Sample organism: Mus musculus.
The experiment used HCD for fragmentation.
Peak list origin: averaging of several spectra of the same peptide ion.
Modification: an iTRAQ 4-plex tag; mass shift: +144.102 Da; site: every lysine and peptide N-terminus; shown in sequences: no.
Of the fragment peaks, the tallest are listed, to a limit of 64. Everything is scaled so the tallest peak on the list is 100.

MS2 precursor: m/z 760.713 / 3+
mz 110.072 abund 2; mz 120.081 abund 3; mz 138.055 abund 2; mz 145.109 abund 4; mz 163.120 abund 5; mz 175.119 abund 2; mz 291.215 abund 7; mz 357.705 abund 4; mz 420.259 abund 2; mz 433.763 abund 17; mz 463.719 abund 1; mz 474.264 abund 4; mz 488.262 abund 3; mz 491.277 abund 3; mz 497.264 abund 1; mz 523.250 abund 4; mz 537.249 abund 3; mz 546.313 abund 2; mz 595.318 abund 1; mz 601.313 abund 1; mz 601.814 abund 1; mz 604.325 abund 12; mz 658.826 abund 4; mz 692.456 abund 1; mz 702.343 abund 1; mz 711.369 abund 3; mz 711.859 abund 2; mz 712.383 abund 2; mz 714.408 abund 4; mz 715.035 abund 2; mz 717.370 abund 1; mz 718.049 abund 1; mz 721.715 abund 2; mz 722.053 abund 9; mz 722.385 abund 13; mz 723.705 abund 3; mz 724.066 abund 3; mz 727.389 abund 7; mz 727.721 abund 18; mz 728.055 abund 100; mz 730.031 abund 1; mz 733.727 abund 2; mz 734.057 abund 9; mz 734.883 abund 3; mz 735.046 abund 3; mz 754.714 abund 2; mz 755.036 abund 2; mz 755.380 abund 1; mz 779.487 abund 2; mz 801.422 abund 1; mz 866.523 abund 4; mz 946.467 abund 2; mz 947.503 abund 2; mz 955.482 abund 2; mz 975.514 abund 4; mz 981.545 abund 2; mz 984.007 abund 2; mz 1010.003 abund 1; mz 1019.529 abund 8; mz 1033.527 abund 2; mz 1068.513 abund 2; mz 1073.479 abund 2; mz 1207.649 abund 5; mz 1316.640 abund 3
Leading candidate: ASSRVS(ph)GGFPEDSSKEK (very likely)
Bonds covered: 10 of 16
Species: Mus musculus
Order taken from the database: A1-R4, V5-S6, P10-E11
Annotated peaks: 728.06 precursor-H3PO4³⁺; 433.76 y5²⁺; 604.33 y8²⁺; 291.22 y1; 1207.65 y8; 145.11 cleaved tag; 866.52 y5; 714.41 b6-H3PO4; 658.83 b12-H3PO4²⁺; 357.71 b6-H3PO4²⁺; 975.51 b9-H3PO4; 734.88 y11²⁺; 1316.64 b12-H3PO4; 491.28 y6²⁺; 537.25 b9²⁺; 488.26 b9-H3PO4²⁺; 120.08 imm. F; 754.71 precursor-H2O³⁺; 755.04 precursor-NH3³⁺; 946.47 b16-H3PO4²⁺; 981.55 y6; 420.26 y2; 546.31 b4; 779.49 y4; 984.01 y16-H3PO4²⁺; 755.38 precursor-NH3³⁺ iso1; 595.32 y8-H2O²⁺; 601.81 b11-H3PO4²⁺ iso1; 601.31 b11-H3PO4²⁺; 692.46 y3; 463.72 b8²⁺; 702.34 b13-H3PO4²⁺